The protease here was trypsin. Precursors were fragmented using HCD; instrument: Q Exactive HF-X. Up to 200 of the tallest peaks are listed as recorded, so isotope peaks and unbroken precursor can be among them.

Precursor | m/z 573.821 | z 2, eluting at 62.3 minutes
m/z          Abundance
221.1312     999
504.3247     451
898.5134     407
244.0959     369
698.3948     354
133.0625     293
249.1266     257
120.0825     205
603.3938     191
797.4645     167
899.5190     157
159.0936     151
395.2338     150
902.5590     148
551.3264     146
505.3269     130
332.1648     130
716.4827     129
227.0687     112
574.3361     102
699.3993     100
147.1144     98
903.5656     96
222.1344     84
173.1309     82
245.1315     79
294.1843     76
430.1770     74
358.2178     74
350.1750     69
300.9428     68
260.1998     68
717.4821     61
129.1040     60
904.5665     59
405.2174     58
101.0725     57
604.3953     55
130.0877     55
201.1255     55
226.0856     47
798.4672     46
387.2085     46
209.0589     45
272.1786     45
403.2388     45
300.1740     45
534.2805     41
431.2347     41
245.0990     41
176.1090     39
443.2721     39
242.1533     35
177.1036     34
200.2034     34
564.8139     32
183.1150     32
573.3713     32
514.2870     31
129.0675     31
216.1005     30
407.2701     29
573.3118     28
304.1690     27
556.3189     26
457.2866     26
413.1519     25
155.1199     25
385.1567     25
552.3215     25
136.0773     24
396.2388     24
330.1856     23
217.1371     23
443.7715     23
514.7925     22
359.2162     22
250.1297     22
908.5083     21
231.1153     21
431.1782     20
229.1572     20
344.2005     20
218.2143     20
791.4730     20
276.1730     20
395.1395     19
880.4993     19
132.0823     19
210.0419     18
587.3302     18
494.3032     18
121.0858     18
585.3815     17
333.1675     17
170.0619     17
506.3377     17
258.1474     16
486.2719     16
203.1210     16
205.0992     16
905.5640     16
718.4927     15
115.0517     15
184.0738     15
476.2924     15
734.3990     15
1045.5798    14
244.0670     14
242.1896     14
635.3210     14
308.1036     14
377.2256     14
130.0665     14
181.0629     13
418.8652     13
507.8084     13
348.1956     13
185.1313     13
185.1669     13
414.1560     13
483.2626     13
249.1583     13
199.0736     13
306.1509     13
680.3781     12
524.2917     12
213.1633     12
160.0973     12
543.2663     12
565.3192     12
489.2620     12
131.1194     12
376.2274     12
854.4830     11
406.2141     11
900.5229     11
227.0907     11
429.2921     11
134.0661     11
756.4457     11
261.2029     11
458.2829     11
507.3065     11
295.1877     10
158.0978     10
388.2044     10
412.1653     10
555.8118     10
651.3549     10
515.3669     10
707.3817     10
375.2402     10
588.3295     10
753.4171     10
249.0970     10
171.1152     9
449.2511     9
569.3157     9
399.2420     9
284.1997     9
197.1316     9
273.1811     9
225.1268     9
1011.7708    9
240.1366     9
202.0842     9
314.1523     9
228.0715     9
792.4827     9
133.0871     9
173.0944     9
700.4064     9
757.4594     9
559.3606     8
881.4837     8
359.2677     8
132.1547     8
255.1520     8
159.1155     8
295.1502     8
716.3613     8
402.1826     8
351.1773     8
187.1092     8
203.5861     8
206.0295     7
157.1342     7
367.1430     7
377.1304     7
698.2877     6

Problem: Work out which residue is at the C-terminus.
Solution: It is lysine (K).

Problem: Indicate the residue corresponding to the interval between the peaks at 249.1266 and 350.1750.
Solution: Between the peaks lies a gap of 101.0484, matching threonine (T), for which the residue mass is 101.0477.

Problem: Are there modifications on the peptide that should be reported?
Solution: None to report.

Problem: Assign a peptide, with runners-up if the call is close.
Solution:
* TFTVFGVTFK, probability 99%

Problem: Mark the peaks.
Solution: 120.0825: Imm-F | 121.0858: Imm-F+i | 129.1040: y1-H2O | 130.0877: y1-NH3 | 147.1144: y1 | 173.1309: int(TV-CO) | 177.1036: int(FG-CO) | 183.1150: int(TV-H2O) | 201.1255: int(TV) | 205.0992: int(FG) | 221.1312: a2 | 222.1344: a2+i | 231.1153: b2-H2O | 240.1366: int(GVT-H2O) | 249.1266: b2 | 250.1297: b2+i | 258.1474: int(GVT) | 276.1730: y2-H2O | 294.1843: y2 | 295.1877: y2+i | 304.1690: int(VFG) | 330.1856: int(FTV-H2O) | 332.1648: b3-H2O | 333.1675: b3-H2O+i | 348.1956: int(FTV) | 350.1750: b3 | 351.1773: b3+i | 377.2256: y3-H2O | 395.2338: y3 | 396.2388: y3+i | 403.2388: int(VFGV) | 405.2174: int(TVFG) | 431.2347: b4-H2O | 476.2924: y4-H2O | 494.3032: y4 | 514.2870: y9-H2O(2+) | 514.7925: y9-H2O(2+)+i | 551.3264: y5 | 564.8139: precursor-H2O(2+) | 565.3192: precursor-H2O(2+)+i | 635.3210: b6-H2O | 680.3781: y6-H2O | 698.3948: y6 | 699.3993: y6+i | 700.4064: y6+2i | 734.3990: b7-H2O | 797.4645: y7 | 798.4672: y7+i | 880.4993: y8-H2O | 881.4837: y8-NH3 | 898.5134: y8 | 899.5190: y8+i | 900.5229: y8+2i | 1045.5798: y9
Likely interfering peptide: DQWIVPFLK (2+), giving 244.0959: b2 | 260.1998: y2 | 407.2701: y3 | 430.1770: b3 | 504.3247: y4 | 543.2663: b4 | 603.3938: y5 | 716.4827: y6 | 902.5590: y7